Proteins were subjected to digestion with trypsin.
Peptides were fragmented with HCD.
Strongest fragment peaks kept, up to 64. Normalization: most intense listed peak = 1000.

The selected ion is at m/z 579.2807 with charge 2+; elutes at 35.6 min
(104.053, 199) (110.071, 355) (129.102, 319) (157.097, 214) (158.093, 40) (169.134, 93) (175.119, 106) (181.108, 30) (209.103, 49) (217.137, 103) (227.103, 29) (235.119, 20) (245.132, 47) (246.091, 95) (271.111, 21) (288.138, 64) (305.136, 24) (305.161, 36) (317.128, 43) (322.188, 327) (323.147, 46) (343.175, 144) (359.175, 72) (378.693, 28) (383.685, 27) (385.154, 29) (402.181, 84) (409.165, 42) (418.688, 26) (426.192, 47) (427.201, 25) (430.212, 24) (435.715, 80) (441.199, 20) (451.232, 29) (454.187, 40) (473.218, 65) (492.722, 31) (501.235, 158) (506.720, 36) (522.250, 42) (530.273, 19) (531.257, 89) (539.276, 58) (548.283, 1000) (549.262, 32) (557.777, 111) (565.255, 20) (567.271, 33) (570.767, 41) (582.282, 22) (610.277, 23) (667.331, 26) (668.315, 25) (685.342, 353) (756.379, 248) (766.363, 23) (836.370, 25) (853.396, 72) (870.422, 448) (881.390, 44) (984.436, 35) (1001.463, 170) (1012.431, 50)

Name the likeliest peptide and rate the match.
(+43.01)-LMNAHPEFR [85%]

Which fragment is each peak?
104.053: Imm-M, 110.071: Imm-H, 129.102: a1, 157.097: b1, 158.093: y1-NH3, 175.119: y1, 181.108: internal-AH-CO, 209.103: internal-AH, 227.103: internal-PE, 235.119: internal-HP, 246.091: internal-MN, 288.138: b2, 305.161: y2-NH3, 317.128: internal-MNA, 322.188: y2, 323.147: internal-NAH, 343.175: y5++, 378.693: y6++, 385.154: b3-NH3, 402.181: b3, 418.688: b7++, 427.201: y7-NH3++, 435.715: y7++, 451.232: y3, 454.187: internal-MNAH, 473.218: b4, 492.722: y8-NH3++, 501.235: y8++, 530.273: y4-H2O, 531.257: y4-NH3, 548.283: y4, 570.767: precursor-NH3++, 582.282: a5, 610.277: b5, 667.331: y5-H2O, 668.315: y5-NH3, 685.342: y5, 756.379: y6, 836.370: b7, 853.396: y7-NH3, 870.422: y7, 984.436: y8-NH3, 1001.463: y8

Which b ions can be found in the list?
b1, b2, b3, b4, b5 and b7.

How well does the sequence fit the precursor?
Calculated m/z 579.2797 implies an error of +1.8 ppm.

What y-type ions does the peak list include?
y1, y2, y3, y4, y5, y6, y7 and y8.

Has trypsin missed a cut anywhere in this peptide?
There are none.